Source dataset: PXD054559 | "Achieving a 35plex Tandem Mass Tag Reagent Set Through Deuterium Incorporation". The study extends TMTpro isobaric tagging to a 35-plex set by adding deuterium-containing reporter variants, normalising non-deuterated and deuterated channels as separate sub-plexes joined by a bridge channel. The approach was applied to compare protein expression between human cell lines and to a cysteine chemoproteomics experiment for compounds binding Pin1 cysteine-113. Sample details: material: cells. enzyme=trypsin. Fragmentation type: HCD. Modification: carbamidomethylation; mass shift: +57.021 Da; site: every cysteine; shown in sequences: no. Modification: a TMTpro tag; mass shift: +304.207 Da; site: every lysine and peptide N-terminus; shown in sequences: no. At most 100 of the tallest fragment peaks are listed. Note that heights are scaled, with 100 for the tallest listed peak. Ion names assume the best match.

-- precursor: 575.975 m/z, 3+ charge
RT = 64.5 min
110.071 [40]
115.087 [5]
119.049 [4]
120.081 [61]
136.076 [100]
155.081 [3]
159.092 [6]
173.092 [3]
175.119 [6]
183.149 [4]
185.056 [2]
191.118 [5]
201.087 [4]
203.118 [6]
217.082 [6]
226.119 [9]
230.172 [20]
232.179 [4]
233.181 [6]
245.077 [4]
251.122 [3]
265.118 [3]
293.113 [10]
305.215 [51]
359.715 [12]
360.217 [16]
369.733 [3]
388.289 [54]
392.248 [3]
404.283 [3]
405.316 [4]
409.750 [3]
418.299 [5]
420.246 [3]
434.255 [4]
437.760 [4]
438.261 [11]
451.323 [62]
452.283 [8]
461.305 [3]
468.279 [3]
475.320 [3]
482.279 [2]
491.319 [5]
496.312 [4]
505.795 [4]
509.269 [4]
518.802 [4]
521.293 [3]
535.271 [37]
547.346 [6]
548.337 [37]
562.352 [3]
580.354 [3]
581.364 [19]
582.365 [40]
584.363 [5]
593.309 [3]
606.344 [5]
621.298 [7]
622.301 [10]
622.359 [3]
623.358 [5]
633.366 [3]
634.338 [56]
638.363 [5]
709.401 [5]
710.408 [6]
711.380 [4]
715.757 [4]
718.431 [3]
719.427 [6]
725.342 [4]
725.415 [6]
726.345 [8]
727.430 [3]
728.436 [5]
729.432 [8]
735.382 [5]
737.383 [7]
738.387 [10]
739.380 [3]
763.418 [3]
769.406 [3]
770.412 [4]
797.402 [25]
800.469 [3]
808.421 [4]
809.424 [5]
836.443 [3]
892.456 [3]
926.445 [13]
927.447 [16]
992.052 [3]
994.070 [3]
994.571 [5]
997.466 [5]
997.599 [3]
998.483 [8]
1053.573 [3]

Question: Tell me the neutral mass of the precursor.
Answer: The calculation (m/z − 1.00728) × 3 returns 1724.903 Da.

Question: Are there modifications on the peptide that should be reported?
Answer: No modifications to list.

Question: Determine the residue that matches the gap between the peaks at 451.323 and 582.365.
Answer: Delta = 131.042; match: methionine (M) (residue mass 131.040).

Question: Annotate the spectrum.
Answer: 451.323 [y1], 582.365 [y2], 729.432 [y3], 800.469 [y4], 420.246 [b1], 535.271 [b2], 634.338 [b3], 797.402 [b4], 926.445 [b5], 392.248 [a1], 606.344 [a3], 769.406 [a4], 173.092 [internal EA-CO], 201.087 [internal EA], 265.118 [internal YE-CO], 293.113 [internal YE], 120.081 [immonium F], 136.076 [immonium Y], 305.215 [intact tag]

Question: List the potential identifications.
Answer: DDVYEAFMK
Confidence in the match: 99%
Alternative assignments: -

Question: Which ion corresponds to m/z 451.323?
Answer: mz=451.323; ion=y1; description=the last residue (K), charge 1+

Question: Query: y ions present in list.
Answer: y1, y2, y3 and y4.